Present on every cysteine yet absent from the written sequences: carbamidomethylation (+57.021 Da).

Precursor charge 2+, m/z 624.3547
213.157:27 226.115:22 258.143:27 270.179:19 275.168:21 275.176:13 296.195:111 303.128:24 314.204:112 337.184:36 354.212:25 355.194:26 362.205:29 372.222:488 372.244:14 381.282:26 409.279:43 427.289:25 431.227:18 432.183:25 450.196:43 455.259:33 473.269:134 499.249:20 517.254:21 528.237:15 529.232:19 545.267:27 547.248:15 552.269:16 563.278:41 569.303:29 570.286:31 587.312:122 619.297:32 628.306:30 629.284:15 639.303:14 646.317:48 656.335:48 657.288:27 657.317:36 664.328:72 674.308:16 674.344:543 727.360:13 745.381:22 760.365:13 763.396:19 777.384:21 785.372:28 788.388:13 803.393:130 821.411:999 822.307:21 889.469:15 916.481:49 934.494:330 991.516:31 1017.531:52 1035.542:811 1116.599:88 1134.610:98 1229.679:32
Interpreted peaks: 213.157 [b2]; 226.115 [internal-PQ]; 258.143 [y2-NH3]; 275.168 [y2]; 296.195 [b3-H2O]; 303.128 [internal-SNT]; 314.204 [b3]; 354.212 [y3-H2O]; 355.194 [y3-NH3]; 362.205 [internal-TLF]; 372.222 [y3]; 409.279 [b4-H2O]; 427.289 [b4]; 450.196 [internal-FSNT]; 455.259 [y4-H2O]; 473.269 [y4]; 569.303 [y5-H2O]; 570.286 [y5-NH3]; 587.312 [y5]; 656.335 [y6-H2O]; 657.317 [y6-NH3]; 674.344 [y6]; 803.393 [y7-H2O]; 821.411 [y7]; 916.481 [y8-H2O]; 934.494 [y8]; 1017.531 [y9-H2O]; 1035.542 [y9]; 1116.599 [y10-H2O]; 1134.610 [y10]
Proposed peptide: IVTLFSNTPQK [50%] or LVTLFSNTPQK [50%]

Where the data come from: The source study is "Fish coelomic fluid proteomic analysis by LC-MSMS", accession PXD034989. Cleaved with trypsin. Acquisition instrument: timsTOF Pro.